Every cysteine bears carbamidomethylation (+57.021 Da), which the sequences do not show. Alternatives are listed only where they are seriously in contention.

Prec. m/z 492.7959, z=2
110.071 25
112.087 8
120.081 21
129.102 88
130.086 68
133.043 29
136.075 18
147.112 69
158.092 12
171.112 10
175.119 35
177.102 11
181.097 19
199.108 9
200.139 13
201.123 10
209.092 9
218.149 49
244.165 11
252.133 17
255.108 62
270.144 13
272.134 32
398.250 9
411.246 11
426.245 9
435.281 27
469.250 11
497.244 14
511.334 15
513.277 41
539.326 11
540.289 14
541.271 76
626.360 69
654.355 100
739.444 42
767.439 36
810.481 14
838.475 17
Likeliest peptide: DRPTAIIAK [almost certain]
Modified residues: none
Elemental formula: C43H77N13O13
Monoisotopic mass: 983.5764 Da
Precursor mass error: +0.9 ppm
Intensity explained: 78%
Cleavages seen: 6 of 8
Taxon: Brugia malayi
Precursor neutral mass: 983.577 Da
Peak annotations: immonium R-NH3 112.087 | y1-H2O 129.102 | y1-NH3 130.086 | y1 147.112 | int(PT-CO) 171.112 | int(PT-H2O) 181.097 | int(PT) 199.108 | y2-H2O 200.139 | y2-NH3 201.123 | y2 218.149 | int(PTA-H2O) 252.133 | b2-NH3 255.108 | int(PTA) 270.144 | b2 272.134 | int(RPTA) 426.245 | y8(2+) 435.281 | a5 513.277 | b5 541.271 | a6 626.360 | b6 654.355 | a7 739.444 | b7 767.439 | a8 810.481 | b8 838.475

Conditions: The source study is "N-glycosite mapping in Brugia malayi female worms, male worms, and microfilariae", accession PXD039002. Source species: Brugia malayi. Sample conditions: material: microfilariae; time: microfilariae; treatment: PNGase F deglycosylation in 18O water; extract: total tryptic peptides (no enrichment). Enzyme used for proteolysis: trypsin. The fragmentation method was HCD, and the measurements were made on Q Exactive.